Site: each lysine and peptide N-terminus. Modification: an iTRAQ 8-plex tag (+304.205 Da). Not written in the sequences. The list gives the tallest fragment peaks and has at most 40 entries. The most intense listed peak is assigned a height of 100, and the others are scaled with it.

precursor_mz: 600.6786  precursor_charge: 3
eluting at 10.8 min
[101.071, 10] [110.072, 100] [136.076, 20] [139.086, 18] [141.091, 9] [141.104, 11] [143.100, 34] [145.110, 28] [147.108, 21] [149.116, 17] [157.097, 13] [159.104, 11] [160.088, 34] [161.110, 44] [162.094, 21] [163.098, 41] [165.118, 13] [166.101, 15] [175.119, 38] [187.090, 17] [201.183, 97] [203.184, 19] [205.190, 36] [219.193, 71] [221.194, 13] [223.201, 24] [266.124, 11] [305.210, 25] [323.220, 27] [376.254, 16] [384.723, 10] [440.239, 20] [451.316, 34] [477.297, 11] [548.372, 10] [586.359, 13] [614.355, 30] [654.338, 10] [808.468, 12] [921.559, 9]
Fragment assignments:
- 110.07: immonium H
- 451.32: y1
- 614.36: b3
- 305.21: intact tag
- 440.24: b5++
- 376.25: b1
- 586.36: a3
- 808.47: y4
- 477.30: b2
- 101.07: immonium Q
- 921.56: y5
Proposed peptides:
1. ATHHQIDLEK 99%
Molecular formula: C65[13C]14H130N22[15N]2O23 | Calculated monoisotopic mass: 1799.0151 Da | Mass error: -0.6 ppm | Intensity explained: 28% | Observed mass: 1799.014 Da

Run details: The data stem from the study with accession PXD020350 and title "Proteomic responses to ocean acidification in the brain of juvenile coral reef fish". Sample species: Acanthochromis polyacanthus. Digest: trypsin. The measurements were made on Q Exactive HF.